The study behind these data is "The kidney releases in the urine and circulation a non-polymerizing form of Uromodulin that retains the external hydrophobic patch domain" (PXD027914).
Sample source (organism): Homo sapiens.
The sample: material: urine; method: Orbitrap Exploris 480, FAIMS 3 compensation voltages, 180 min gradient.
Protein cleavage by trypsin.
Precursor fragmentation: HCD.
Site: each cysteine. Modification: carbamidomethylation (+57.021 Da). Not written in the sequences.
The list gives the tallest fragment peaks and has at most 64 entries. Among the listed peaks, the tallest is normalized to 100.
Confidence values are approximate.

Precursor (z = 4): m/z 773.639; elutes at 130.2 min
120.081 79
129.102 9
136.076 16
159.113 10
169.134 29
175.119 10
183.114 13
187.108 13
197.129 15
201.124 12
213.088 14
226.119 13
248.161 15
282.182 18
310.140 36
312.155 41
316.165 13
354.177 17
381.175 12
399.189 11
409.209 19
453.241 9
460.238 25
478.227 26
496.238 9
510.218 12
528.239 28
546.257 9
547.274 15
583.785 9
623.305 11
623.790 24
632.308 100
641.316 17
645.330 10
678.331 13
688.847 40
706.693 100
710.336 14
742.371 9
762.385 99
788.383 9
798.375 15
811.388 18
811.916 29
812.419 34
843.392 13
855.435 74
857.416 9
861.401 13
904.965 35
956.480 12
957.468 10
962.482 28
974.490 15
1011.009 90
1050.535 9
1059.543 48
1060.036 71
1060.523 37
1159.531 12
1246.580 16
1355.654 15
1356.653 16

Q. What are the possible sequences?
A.
#1 VSFPVDSELPPN[Deamidated]VSVFIPPRDSFSGSGTR (confidence 0.98)

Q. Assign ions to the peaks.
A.
y1 175.12
y8 798.38
y11(2+) 583.79
y12(2+) 632.31
y13(2+) 688.85
y14(2+) 762.39
y15(2+) 811.92
y16(2+) 855.44
y17(2+) 904.97
y18(2+) 962.48
y19(2+) 1011.01
y20(2+) 1059.54
y20(3+) 706.69
b2 187.11
b6 645.33
b8 861.40
b9 974.49
y12-NH3 1246.58
y12-H2O(2+) 623.31
y12-NH3(2+) 623.79
y20-H2O(2+) 1050.54
b3-H2O 316.17
b8-H2O 843.39
b9-H2O 956.48
a2 159.11
PV-CO internal 169.13
PV internal 197.13
PN[Deamidated] internal 213.09
PPN[Deamidated] internal 310.14
PVD internal 312.16
PVDS internal 399.19
PPN[Deamidated]V internal 409.21
PPN[Deamidated]VS internal 496.24
PVDSEL internal 641.32
F immonium 120.08
y15(2+)+i 812.42
y20(2+)+i 1060.04

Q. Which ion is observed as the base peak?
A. m/z 632.308: y12(2+), the last 12 residues (PPRDSFSGSGTR), charge 2+.